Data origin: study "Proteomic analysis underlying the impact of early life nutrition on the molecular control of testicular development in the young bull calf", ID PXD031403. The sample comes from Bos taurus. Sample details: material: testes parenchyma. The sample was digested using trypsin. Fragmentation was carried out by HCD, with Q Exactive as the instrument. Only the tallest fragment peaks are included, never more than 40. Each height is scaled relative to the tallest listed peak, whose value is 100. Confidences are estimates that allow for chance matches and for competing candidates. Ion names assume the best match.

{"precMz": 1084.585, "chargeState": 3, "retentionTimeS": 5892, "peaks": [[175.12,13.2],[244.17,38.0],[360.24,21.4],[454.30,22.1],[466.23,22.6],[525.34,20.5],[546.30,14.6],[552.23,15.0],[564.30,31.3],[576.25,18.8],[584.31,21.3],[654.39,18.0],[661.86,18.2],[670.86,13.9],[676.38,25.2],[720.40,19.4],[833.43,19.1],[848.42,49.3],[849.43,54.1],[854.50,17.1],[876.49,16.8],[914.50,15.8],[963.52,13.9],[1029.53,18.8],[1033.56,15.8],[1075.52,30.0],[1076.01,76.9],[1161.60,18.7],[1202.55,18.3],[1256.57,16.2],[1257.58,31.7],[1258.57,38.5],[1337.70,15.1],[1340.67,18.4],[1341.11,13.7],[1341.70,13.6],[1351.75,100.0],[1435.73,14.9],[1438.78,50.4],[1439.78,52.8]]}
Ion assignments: 244.17 is y2 +PK, 454.30 is y4 +PL, 525.34 is y5 +A, 654.39 is y6 +E, 854.50 is y8 +TV, 1351.75 is y13, 676.38 is y13^2+, 1438.78 is y14 +S, 564.30 is b4, 914.50 is b8, 1029.53 is b9 +D, 670.86 is b12^2+ +PTL, 1439.78 is b13 +V, 720.40 is b13^2+, 546.30 is b4-H2O, 661.86 is b12-H2O^2+, 466.23 is internal PPGVD
Top hit: K(+58.01)YTLPPGVDPTLVSSSLSPEGTLTVEAPLPK (prob. 0.35)
Measured neutral mass: 3250.733 Da